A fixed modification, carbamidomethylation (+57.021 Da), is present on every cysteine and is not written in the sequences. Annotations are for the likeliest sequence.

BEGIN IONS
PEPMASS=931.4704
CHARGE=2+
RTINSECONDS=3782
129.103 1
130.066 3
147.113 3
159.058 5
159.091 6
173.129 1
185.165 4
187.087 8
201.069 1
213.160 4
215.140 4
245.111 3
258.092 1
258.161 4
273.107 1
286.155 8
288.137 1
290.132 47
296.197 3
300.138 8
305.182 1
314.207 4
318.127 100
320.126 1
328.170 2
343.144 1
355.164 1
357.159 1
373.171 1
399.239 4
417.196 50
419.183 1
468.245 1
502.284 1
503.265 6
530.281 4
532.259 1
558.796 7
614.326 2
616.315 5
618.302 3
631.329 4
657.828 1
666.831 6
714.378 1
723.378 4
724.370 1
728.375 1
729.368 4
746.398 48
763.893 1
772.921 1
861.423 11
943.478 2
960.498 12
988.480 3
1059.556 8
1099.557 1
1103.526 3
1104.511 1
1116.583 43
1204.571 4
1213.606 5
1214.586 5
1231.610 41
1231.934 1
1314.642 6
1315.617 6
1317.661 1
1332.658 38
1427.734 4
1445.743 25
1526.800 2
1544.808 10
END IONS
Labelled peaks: 147.11 [y1]; 503.27 [y4]; 746.40 [y6]; 861.42 [y7]; 960.50 [y8]; 1059.56 [y9]; 1116.58 [y10]; 558.80 [y10²⁺]; 1231.61 [y11]; 616.32 [y11²⁺]; 1332.66 [y12]; 666.83 [y12²⁺]; 1445.74 [y13]; 723.38 [y13²⁺]; 1544.81 [y14]; 318.13 [b2]; 417.20 [b3]; 530.28 [b4]; 631.33 [b5]; 129.10 [y1-H2O]; 729.37 [y6-NH3]; 943.48 [y8-NH3]; 1099.56 [y10-NH3]; 1213.61 [y11-H2O]; 1214.59 [y11-NH3]; 1314.64 [y12-H2O]; 1315.62 [y12-NH3]; 657.83 [y12-H2O²⁺]; 1427.73 [y13-H2O]; 714.38 [y13-H2O²⁺]; 1526.80 [y14-H2O]; 290.13 [a2]; 502.28 [a4]; 185.17 [internal-VL-CO]; 213.16 [internal-VL]; 215.14 [internal-LT]; 258.09 [internal-PC]; 258.16 [internal-WV-CO]; 286.16 [internal-WV]; 296.20 [internal-VLT-H2O]; 314.21 [internal-VLT]; 357.16 [internal-PCV]; 373.17 [internal-TN(+0.98)GV]; 399.24 [internal-WVL]; 159.09 [immonium W]
Ranked matches: {"MWVLTN(+0.98)GVVDSRPCVK": 0.99}
Molecular formula: C81H132N22O24S2 | Intensity explained: 89% | Cleavages seen: 11 of 15 | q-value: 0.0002

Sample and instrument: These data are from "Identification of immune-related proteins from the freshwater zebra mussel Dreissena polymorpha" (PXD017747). The material is from Dreissena polymorpha. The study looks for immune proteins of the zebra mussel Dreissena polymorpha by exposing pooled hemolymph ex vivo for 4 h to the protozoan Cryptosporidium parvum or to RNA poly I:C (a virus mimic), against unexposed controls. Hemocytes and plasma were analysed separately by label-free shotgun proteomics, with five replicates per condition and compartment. Digestion enzyme: trypsin. Data were collected on Q Exactive HF.